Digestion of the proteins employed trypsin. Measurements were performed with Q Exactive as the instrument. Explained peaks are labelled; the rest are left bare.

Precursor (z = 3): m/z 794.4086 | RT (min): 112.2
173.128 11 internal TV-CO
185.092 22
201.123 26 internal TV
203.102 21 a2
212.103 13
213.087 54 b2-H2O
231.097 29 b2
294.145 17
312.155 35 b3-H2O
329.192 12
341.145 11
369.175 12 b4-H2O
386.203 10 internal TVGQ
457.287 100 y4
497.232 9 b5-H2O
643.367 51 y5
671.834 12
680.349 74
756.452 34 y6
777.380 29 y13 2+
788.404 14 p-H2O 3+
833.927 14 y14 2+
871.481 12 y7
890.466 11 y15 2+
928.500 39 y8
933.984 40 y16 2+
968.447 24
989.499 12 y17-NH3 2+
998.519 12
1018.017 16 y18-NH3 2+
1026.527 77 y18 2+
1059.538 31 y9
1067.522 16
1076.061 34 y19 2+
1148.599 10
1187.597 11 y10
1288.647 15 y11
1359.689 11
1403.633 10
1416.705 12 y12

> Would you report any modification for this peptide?
Modifications to report: none.

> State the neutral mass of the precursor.
Applying (m/z − 1.00728) × 3 yields 2380.204 Da.

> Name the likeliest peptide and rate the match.
1. ETVGQSLLHQTQMGDIWPGRK (prob. 99%)

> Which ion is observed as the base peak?
That peak, m/z 457.287, is y4: the last 4 residues (PGRK), charge 1+.